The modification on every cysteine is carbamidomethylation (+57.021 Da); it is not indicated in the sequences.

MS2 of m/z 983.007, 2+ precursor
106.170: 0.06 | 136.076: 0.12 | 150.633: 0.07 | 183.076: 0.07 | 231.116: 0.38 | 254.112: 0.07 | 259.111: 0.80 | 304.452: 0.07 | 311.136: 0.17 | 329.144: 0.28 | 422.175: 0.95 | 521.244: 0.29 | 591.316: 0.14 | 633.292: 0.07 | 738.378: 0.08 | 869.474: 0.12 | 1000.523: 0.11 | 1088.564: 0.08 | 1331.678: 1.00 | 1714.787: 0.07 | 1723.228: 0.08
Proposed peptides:
  (+26.02)-TMYVLPFSMGPVGSPLSR, 35%
Labelled peaks:
| m/z | ion |
|---|---|
| 869.474 | y9 |
| 1000.523 | y10 |
| 1331.678 | y13 |
| 259.111 | b2 |
| 422.175 | b3 |
| 521.244 | b4 |
| 231.116 | a2 |
| 136.076 | Imm-Y |

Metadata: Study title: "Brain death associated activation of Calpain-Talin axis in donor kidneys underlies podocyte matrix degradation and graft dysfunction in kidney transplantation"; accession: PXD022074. Species sampled: Homo sapiens. Experimental condition: run type: fraction series; material: kidney cortex biopsy, pooled; fraction: gel slice 19. Proteolysis was carried out with trypsin. Acquired on Q Exactive HF.